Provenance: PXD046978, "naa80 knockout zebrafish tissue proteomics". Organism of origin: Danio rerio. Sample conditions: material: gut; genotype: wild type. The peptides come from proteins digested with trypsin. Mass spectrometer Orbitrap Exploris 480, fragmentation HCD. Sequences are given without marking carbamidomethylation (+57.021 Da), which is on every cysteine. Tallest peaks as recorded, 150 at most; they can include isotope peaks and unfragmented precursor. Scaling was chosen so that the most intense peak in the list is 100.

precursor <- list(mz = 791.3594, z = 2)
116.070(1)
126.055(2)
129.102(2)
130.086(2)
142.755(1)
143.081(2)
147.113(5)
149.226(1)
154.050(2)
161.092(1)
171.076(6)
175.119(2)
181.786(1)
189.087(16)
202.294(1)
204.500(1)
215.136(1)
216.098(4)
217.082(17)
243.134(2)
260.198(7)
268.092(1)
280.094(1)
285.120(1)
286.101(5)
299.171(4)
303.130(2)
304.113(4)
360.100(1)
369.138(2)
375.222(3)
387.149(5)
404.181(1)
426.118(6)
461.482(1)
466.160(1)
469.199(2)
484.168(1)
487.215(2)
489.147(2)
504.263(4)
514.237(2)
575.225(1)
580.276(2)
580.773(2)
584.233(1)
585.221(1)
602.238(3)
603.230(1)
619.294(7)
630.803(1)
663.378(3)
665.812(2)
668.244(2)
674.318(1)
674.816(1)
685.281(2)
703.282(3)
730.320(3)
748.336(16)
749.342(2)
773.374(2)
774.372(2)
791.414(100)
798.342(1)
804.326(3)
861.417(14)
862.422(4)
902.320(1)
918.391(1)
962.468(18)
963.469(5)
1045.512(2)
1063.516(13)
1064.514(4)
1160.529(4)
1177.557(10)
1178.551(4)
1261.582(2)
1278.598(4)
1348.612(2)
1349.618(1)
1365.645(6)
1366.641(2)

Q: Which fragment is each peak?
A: 147.113 [y1 +K]; 260.198 [y2 +I]; 375.222 [y3 +D]; 504.263 [y4 +E]; 619.294 [y5 +D]; 748.336 [y6 +E]; 861.417 [y7 +I]; 962.468 [y8 +T]; 1063.516 [y9 +T]; 1177.557 [y10 +N]; 1278.598 [y11 +T]; 1365.645 [y12 +S]; 217.082 [b2 +SE]; 304.113 [b3 +S]; 129.102 [y1-H2O]; 130.086 [y1-NH3]; 730.320 [y6-H2O]; 1045.512 [y9-H2O]; 1160.529 [y10-NH3]; 580.276 [y10-H2O++]; 1261.582 [y11-NH3]; 630.803 [y11-H2O++]; 1348.612 [y12-NH3]; 674.318 [y12-H2O++]; 286.101 [b3-H2O]; 387.149 [b4-H2O]; 602.238 [b6-H2O]; 603.230 [b6-NH3]; 703.282 [b7-H2O]; 189.087 [a2]; 216.098 [internal TN]; 243.134 [internal IE]; 285.120 [internal STN-H2O]; 303.130 [internal STN]; 404.181 [internal STNT]; 489.147 [internal EDED]; 580.773 [y10-H2O++ isotope]; 674.816 [y12-H2O++ isotope]; 749.342 [y6 isotope]; 862.422 [y7 isotope]; 963.469 [y8 isotope]; 1064.514 [y9 isotope]; 1178.551 [y10 isotope]; 1349.618 [y12-NH3 isotope]; 1366.641 [y12 isotope]

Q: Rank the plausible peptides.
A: SESTNTTIEDEDIK (confidence 0.99)

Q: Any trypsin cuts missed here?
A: Zero.

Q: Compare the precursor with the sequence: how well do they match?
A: The mass error is -0.7 ppm, as the calculated m/z is 791.3599.

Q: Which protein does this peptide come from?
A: Calcium/calmodulin-dependent protein kinase type II delta 1 chain (camk2d1, Q6DEH3), residues 344 to 357.